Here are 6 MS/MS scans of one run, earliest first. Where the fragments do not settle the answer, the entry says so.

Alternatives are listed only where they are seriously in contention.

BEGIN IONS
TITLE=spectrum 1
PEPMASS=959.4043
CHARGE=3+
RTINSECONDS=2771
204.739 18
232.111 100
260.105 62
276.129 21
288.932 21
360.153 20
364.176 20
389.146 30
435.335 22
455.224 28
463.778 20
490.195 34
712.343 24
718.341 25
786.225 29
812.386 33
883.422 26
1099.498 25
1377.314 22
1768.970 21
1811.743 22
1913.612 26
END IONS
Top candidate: C(+57.02)VETPQSEKDEESEESEATAGQHGEL
Confidence: very likely, 90%
Precursor mass error: -0.9 ppm
Share of listed intensity explained: 52%
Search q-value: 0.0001
Peak assignments:
455.224: y4
812.386: y8
883.422: y9 +A
1099.498: y11 +SE
260.105: b2 +C(+57.02)V
389.146: b3 +E
490.195: b4 +T
232.111: a2

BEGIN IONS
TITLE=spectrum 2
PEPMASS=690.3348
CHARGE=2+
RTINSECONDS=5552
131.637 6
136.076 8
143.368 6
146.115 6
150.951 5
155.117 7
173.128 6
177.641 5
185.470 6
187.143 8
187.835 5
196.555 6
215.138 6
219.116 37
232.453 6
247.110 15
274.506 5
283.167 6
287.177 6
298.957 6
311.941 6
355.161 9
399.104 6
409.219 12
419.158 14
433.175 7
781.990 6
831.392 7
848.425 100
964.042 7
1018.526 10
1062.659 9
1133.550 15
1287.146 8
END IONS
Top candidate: M(+15.99)VDGLPINDFSR
Confidence: very likely, 90%
Precursor mass error: -0.0 ppm
Share of listed intensity explained: 58%
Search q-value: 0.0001
Peak assignments:
409.219: y3 +FSR
848.425: y7
1018.526: y9 +GL
1133.550: y10 +D
247.110: b2 +M(+15.99)V
419.158: b4 +DG
831.392: y7-NH3
355.161: b4-CH4SO
219.116: a2

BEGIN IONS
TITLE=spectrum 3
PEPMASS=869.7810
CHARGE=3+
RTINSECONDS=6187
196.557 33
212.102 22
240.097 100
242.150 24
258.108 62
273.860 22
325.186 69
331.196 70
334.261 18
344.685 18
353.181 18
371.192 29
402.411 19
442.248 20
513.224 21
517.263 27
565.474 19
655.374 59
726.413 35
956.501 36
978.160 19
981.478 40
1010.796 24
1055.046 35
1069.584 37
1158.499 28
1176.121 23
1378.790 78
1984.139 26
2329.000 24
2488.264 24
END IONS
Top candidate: EQLQTFSEEHPVLLTEAPLNPSK
Confidence: very likely, 90%
Precursor mass error: -0.6 ppm
Share of listed intensity explained: 63%
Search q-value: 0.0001
Peak assignments:
331.196: y3 +PSK
655.374: y6 +PLN
726.413: y7 +A
956.501: y9 +TE
1069.584: y10 +L
1378.790: y13 +PVL
1055.046: y19++
258.108: b2 +EQ
371.192: b3 +L
240.097: b2-H2O
353.181: b3-H2O
212.102: internal NP
242.150: internal QL
325.186: internal PLN

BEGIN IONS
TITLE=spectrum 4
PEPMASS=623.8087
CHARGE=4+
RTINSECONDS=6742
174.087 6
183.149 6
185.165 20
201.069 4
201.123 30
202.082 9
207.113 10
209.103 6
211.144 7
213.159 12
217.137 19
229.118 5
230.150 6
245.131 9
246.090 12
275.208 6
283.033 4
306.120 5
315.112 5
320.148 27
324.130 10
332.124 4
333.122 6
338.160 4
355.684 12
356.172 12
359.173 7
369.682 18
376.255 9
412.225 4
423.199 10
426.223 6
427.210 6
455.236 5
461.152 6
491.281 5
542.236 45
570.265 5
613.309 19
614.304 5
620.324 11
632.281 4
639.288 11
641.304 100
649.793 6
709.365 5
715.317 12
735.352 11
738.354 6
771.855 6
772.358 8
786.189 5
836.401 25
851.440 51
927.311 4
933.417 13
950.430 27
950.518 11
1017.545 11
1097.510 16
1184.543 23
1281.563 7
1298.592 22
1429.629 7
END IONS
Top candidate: AFHADVPLVLMNSFNTDEDTKK
Confidence: near certain, 99%
Precursor mass error: +0.1 ppm
Share of listed intensity explained: 77%
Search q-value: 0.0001
Peak assignments:
275.208: y2 +KK
376.255: y3 +T
491.281: y4 +D
620.324: y5 +E
735.352: y6 +D
836.401: y7 +T
1097.510: y9 +FN
1184.543: y10 +S
1298.592: y11 +N
649.793: y11++
1429.629: y12 +M
715.317: y12++
771.855: y13++ +L
356.172: b3 +AFH
427.210: b4 +A
542.236: b5 +D
641.304: b6 +V
738.354: b7 +P
369.682: b7++
851.440: b8 +L
426.223: b8++
950.518: b9 +V
359.173: y6-H2O++
933.417: y8-NH3
1281.563: y11-NH3
338.160: b3-H2O
613.309: a6
174.087: internal NS-CO
183.149: internal PL-CO
185.165: internal LV-CO
202.082: internal NS
209.103: internal HA
211.144: internal PL
213.159: internal LV
217.137: internal LM-CO
230.150: internal TK
245.131: internal LM
246.090: internal MN
315.112: internal MNS-H2O
324.130: internal HAD
333.122: internal MNS
423.199: internal HADV
461.152: internal TDED
772.358: y13++ isotope

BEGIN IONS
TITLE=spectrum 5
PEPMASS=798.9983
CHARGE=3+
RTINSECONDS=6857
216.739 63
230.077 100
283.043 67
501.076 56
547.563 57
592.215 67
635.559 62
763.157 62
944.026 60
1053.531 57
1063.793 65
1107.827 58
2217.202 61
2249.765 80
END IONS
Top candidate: DNLTLWTSENQADEGETGDGEN
Confidence: toss-up, 60%
Peak assignments:
592.215: y6
230.077: b2 +DN

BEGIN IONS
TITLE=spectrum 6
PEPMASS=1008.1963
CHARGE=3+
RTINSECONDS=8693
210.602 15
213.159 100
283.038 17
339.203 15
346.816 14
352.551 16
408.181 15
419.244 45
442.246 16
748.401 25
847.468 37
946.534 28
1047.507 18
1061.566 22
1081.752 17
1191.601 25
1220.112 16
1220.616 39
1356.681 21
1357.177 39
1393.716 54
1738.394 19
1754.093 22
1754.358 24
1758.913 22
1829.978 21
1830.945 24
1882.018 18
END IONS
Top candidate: VLVSGQGPVEEVAHNLGFQDVVTIDMLR
Confidence: very likely, 90%
Precursor mass error: +2.6 ppm
Share of listed intensity explained: 53%
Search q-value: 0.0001
Peak assignments:
419.244: y3 +MLR
748.401: y6 +TID
847.468: y7 +V
946.534: y8 +V
1061.566: y9 +D
1393.716: y12 +GFQ
1191.601: y21++
1220.112: y22++ +G
213.159: b2 +VL
1220.616: y22++ isotope

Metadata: The sample derives from Sparus aurata. The sample: material: liver; trial: overcrowding; time: 54 days. Enzyme used for proteolysis: trypsin. The instrument in this experiment was Q Exactive.